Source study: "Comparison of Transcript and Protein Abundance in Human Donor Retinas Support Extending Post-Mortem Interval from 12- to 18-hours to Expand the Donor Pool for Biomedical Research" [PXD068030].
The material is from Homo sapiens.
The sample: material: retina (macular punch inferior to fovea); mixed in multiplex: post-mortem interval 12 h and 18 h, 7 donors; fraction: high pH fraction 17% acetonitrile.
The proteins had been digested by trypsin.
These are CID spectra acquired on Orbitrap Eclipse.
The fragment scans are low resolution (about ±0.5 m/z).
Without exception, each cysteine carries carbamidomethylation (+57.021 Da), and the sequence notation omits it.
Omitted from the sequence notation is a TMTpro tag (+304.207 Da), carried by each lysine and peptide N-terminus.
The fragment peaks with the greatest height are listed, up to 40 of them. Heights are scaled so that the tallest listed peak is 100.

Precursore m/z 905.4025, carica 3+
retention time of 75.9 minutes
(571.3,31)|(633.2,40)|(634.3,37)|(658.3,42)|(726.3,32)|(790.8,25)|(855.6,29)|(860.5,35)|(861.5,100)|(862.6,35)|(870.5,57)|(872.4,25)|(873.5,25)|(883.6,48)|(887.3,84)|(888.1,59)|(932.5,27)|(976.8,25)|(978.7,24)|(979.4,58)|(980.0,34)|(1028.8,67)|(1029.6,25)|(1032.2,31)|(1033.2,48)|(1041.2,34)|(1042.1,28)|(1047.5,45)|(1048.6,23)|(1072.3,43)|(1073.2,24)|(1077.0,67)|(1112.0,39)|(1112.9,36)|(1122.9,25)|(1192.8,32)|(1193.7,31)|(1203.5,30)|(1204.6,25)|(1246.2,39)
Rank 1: DNLTLWTSDTQGDEAEAGEGGEN(deam)
Estimated confidence: outside chance
Competing matches: DNLTLWTSDTQ(deam)GDEAEAGEGGEN - outside chance; DN(deam)LTLWTSDTQGDEAEAGEGGEN - outside chance
The peaks do not settle the modification site.
Ions assigned (top candidate): b5 at 861.5 | b6 +W at 1047.5 | b11(2+) at 790.8 | b15(2+) at 976.8 | b16(2+) +E at 1041.2 | b16-18(2+) at 1032.2 | b5+i at 862.6 | b6+i at 1048.6